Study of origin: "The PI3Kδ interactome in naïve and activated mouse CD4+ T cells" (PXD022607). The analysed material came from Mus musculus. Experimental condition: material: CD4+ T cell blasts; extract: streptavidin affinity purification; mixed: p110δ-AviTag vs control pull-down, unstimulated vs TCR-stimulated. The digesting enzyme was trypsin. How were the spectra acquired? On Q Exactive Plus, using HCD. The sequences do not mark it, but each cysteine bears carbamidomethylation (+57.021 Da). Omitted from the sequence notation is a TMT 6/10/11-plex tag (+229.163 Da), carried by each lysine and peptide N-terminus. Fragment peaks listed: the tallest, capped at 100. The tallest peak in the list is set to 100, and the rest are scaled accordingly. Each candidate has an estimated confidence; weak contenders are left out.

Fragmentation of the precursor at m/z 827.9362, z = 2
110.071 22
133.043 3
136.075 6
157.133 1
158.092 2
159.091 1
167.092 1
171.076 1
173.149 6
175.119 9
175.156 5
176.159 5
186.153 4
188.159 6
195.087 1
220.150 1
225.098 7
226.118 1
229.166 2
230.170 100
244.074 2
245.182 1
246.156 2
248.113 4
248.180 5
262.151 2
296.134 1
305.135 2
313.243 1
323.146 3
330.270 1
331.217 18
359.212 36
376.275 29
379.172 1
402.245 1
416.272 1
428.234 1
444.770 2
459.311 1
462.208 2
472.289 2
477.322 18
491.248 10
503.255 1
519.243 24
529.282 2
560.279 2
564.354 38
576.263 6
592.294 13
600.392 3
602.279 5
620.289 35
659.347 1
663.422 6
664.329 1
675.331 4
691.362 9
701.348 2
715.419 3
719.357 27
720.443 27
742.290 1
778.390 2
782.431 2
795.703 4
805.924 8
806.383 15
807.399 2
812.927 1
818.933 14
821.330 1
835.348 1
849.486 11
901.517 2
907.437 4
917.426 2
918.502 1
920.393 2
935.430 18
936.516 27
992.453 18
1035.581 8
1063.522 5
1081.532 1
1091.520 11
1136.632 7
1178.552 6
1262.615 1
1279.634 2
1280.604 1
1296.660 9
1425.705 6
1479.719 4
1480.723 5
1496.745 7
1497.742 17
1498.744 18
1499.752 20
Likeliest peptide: ECTVSEGVSTK (prob. 99%)
Mods: only the fixed ones; Elemental formula: C63[13C]8H121N15[15N]2O25S; Monoisotopic mass: 1653.8649 Da; Mass error: -4.3 ppm; Explained intensity: 69%; Backbone bonds with an ion: 10 of 10; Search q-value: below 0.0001; Source protein: Hemogen (Hemgn, Q9ERZ0); Location: 344-354; Precursor neutral mass: 1653.858 Da; Order not shown by the fragments: none
Peaks accounted for: 376.275 y1, 477.322 y2, 564.354 y3, 663.422 y4, 720.443 y5, 849.486 y6, 936.516 y7, 1035.581 y8, 1136.632 y9, 1296.660 y10, 359.212 b1, 519.243 b2, 620.289 b3, 719.357 b4, 806.383 b5, 935.430 b6, 992.453 b7, 1091.520 b8, 1178.552 b9, 459.311 y2-18, 918.502 y7-18, 1279.634 y10-17, 602.279 b3-18, 701.348 b4-18, 917.426 b6-18, 331.217 a1, 491.248 a2, 592.294 a3, 691.362 a4, 778.390 a5, 907.437 a6, 1063.522 a8, 818.933 precursor-18^2+, 133.043 immonium C(cam), 230.170 whole tag